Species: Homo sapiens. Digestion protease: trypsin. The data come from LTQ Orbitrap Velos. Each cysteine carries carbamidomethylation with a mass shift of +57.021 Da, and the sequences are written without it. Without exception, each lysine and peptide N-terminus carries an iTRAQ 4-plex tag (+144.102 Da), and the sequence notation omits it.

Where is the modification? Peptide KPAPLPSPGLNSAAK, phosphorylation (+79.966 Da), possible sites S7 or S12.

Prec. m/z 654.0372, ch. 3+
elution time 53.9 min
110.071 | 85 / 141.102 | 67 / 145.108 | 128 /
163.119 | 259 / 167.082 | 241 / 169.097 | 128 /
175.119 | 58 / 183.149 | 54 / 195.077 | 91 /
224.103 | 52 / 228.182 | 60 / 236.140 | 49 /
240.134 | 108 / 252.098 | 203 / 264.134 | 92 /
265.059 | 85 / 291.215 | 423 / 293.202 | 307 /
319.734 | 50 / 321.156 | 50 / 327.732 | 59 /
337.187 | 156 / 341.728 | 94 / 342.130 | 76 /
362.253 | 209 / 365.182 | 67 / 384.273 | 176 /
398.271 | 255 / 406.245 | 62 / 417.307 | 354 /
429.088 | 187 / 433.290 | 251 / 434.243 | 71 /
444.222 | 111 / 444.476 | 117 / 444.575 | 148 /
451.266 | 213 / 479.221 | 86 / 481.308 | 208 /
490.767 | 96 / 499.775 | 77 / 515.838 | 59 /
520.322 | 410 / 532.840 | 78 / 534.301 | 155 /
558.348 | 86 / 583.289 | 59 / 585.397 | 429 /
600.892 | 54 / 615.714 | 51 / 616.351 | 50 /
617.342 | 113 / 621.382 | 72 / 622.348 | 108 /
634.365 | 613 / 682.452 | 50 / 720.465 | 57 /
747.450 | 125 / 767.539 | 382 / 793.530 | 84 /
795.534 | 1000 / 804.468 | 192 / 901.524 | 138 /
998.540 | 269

Fits S7, not S12: y8^2 at 451.266, y4 at 520.322 and y5 at 634.365. The site is S7, that is, KPAPLPS(+79.97)PGLNSAAK.

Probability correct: 0.99
Assignments: internal PA-CO = 141.102; tag ion = 145.108; internal PA = 169.097; internal PS(+79.97) = 265.059; y1 = 291.215; b3^2 = 293.202; b4^2 = 341.728; y2 = 362.253; b5^2 = 398.271; b1 = 417.307; y3 = 433.290; y8^2 = 451.266; b7-H3PO4^2 = 481.308; y4 = 520.322; y10-H3PO4^2 = 534.301; b9-H3PO4^2 = 558.348; y10^2 = 583.289; b3 = 585.397; y5-H2O = 616.351; y5-NH3 = 617.342; p-H3PO4^3 = 621.382; y5 = 634.365; b4 = 682.452; y6 = 747.450; a5 = 767.539; b5 = 795.534; y7 = 804.468; y8 = 901.524